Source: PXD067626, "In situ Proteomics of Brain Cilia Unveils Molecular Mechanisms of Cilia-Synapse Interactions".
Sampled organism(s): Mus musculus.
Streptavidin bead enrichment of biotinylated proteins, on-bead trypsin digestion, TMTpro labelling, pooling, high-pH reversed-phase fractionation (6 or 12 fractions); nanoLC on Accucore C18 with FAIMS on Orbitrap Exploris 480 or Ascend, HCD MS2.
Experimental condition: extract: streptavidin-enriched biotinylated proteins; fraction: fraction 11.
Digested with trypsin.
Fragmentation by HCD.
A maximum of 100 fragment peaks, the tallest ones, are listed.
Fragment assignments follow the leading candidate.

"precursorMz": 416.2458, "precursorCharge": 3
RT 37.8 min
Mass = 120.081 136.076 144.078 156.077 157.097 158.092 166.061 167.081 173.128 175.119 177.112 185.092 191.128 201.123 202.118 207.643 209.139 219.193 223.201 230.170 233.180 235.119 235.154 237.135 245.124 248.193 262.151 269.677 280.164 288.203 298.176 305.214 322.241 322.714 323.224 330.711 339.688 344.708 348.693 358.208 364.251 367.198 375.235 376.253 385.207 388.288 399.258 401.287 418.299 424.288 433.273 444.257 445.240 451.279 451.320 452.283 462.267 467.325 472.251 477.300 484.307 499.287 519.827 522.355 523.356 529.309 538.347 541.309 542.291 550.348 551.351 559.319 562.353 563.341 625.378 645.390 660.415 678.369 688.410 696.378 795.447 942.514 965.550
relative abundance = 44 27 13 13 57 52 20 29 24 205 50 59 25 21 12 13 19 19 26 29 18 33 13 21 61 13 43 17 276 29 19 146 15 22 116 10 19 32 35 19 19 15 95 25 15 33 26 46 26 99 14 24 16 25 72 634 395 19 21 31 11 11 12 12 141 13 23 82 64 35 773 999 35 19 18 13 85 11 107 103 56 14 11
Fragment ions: 120.081: immonium F; 157.097: internal PS-CO; 158.092: y_1-NH3; 167.081: internal PS-H2O; 173.128: internal SL-CO; 175.119: y_1; 185.092: internal PS; 201.123: internal SL; 209.139: internal VH-CO; 235.119: internal HP; 237.135: internal VH; 245.124: y_2-NH3; 262.151: y_2; 280.164: y_5^2; 298.176: internal PSL; 305.214: tag ion; 339.688: y_6-H2O^2; 344.708: b_3^2; 348.693: y_6^2; 358.208: y_3-NH3; 375.235: y_3; 385.207: internal PSLS; 424.288: a_1; 444.257: y_4-H2O; 445.240: y_4-NH3; 452.283: b_1; 462.267: y_4; 523.356: a_2; 541.309: y_5-H2O; 542.291: y_5-NH3; 551.351: b_2; 559.319: y_5; 660.415: a_3; 678.369: y_6-H2O; 688.410: b_3; 696.378: y_6; 795.447: y_7
Suggested sequence: [TMTpro]-FVHPSLSR
Est. probability: 99%
Molecular formula: C51[13C]7H92N14[15N]2O14
Precursor mass error: +0.1 ppm
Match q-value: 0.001
Protein: Receptor expression-enhancing protein 4 (Reep4, Q8K072)
Protein positions: 91-98
Taxon: Mus musculus
Precursor neutral mass: 1245.716 Da
Residues whose order the peaks leave open: none